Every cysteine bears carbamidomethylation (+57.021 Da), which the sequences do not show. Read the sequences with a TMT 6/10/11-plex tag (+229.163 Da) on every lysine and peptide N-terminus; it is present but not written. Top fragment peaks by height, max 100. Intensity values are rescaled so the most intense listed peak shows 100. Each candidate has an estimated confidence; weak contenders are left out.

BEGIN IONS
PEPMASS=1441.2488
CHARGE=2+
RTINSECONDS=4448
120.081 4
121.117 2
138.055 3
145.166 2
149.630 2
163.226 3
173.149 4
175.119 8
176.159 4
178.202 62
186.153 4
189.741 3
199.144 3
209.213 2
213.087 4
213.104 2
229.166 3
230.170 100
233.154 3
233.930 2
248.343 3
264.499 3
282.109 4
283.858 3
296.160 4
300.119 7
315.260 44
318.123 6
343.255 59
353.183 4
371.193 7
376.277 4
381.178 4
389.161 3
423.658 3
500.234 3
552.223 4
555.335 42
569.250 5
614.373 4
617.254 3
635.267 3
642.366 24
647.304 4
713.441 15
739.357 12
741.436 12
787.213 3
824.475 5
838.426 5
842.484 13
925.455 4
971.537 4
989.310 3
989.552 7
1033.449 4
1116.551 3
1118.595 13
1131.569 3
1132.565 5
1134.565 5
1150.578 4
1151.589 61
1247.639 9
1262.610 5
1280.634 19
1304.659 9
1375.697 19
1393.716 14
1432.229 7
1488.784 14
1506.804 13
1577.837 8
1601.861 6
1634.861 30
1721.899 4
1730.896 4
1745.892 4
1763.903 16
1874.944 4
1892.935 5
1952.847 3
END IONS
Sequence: LPDSVTFEEGALIEP[Oxidation]LSVGIYACR - 0.75
Observed mass: 2880.483 Da
Annotated peaks: 120.081 is immonium F; 175.119 is y1; 213.087 is internal PD; 230.170 is tag ion; 282.109 is internal PDS-H2O; 300.119 is internal PDS; 315.260 is a1; 318.123 is y2-NH3; 343.255 is b1; 371.193 is internal EGAL; 389.161 is y3-NH3; 500.234 is internal PDSVT; 552.223 is y4-NH3; 555.335 is b3; 569.250 is y4; 614.373 is a4; 642.366 is b4; 647.304 is internal PDSVTF; 713.441 is a5; 739.357 is y6; 741.436 is b5; 824.475 is b6-H2O; 838.426 is y7; 842.484 is b6; 925.455 is y8; 971.537 is b7-H2O; 989.552 is b7; 1118.595 is b8; 1134.565 is y10-NH3; 1151.589 is y10; 1247.639 is b9; 1280.634 is y11; 1304.659 is b10; 1375.697 is b11; 1393.716 is y12; 1488.784 is b12; 1506.804 is y13; 1577.837 is y14; 1601.861 is b13; 1634.861 is y15; 1730.896 is b14; 1745.892 is y16-H2O; 1763.903 is y16; 1874.944 is y17-H2O; 1892.935 is y17

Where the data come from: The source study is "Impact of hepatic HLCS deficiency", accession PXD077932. The specimen is from Mus musculus. Sample conditions: run type: fraction series; material: liver; genotype: Hlcs floxed; time: 24 h fasted; tmt mix: eGFP-injected control and iCre-injected Hlcs liver knockout; fraction: 4. The peptides come from proteins digested with trypsin. The peptide ions were fragmented by HCD; the mass spectrometer was Orbitrap Fusion Lumos.